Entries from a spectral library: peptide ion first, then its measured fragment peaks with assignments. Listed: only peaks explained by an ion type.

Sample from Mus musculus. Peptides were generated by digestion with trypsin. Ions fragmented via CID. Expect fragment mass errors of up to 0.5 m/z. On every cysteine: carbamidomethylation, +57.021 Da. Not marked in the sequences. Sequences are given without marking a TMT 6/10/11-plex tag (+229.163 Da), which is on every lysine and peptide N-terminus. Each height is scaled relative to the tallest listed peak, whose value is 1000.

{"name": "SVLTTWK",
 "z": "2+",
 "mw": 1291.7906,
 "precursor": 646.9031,
 "mz": [289.33,317.34,376.33,388.36,398.34,416.33,501.30,529.33,562.34,630.40,637.94,663.30,703.55,713.42,731.36,764.37,765.38,877.40,878.32,899.33,917.47,976.44],
 "RelativeIntensity": [92,306,533,198,87,666,107,682,556,593,1000,511,83,224,369,826,104,740,99,88,188,317],
 "label": ["a1","b1","y1","a2","b2-H2O","b2","a3","b3","y2","b4","prec-H2O++","y3","a5","b5-H2O","b5","y4","y4 isotope","y5","y5 isotope","b6-H2O","b6","y6"]}
Conf.: 99%

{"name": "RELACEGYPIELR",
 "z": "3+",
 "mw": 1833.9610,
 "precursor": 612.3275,
 "mz": [288.14,430.18,494.92,523.28,604.85,606.34,627.17,709.66,774.57,831.04,847.24,976.44,1208.26],
 "RelativeIntensity": [251,25,124,91,178,128,128,38,1000,68,42,13,24],
 "label": ["y2","b5++","b6++","b7++","b8++","prec-H2O+++","y5","b10++","b11++","b12++","y7","y8","b8"]}
Conf.: 99%

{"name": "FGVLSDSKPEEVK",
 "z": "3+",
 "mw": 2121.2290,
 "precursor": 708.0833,
 "mz": [376.18,475.20,476.20,533.14,534.17,604.32,637.84,646.78,702.04,738.79,759.83,795.39,824.48,830.22,831.30,848.26,849.36,873.61],
 "RelativeIntensity": [54,55,13,56,14,49,1000,431,121,80,81,116,105,240,59,377,89,207],
 "label": ["y1","y2","y2 isotope","b3","b3 isotope","y3","y7++","b8++","prec-H2O+++","y9++","b10++","y10++","b11++","y5","y5 isotope","b6","b6 isotope","y12++"]}
Conf.: 99%